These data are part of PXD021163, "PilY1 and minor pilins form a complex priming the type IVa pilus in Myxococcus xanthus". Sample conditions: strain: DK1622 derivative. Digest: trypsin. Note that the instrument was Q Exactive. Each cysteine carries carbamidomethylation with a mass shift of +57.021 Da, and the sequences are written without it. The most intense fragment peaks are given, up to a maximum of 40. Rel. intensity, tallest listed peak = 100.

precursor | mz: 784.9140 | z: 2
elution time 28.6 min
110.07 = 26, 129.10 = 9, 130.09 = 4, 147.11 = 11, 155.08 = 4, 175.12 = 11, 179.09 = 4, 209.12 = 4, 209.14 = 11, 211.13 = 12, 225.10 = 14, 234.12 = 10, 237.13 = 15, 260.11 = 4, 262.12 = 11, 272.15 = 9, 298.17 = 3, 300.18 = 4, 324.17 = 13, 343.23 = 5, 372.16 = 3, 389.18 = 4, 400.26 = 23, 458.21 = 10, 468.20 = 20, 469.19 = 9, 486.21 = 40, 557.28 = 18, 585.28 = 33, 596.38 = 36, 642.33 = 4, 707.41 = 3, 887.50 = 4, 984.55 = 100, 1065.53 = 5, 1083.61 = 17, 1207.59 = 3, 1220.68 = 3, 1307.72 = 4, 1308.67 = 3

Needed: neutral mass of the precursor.
The value is 1567.813 Da, the product of (m/z − 1.00728) and 2.

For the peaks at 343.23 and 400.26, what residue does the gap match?
gap=57.03; residue=glycine (G); residue mass=57.02

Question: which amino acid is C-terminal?
K (lysine).

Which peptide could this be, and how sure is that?
NFSHVPYQPVGPVK (near certain)

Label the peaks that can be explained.
984.55 is y9, 486.21 is b4, 596.38 is y6, 585.28 is b5, 110.07 is imm H, 400.26 is y4, 468.20 is b4-H2O, 557.28 is a5, 1083.61 is y10, 237.13 is int. HV, 225.10 is int. SH, 324.17 is int. SHV, 209.14 is int. HV-CO, 262.12 is b2, 147.11 is y1, 458.21 is a4, 234.12 is a2, 469.19 is b4-NH3, 129.10 is y1-H2O, 343.23 is y3, 155.08 is int. GP, 642.33 is int. PYQPVG, 130.09 is y1-NH3, 389.18 is int. PYQ, 1307.72 is y12, 887.50 is y8, 372.16 is int. FSH, 1220.68 is y11, 707.41 is y7-NH3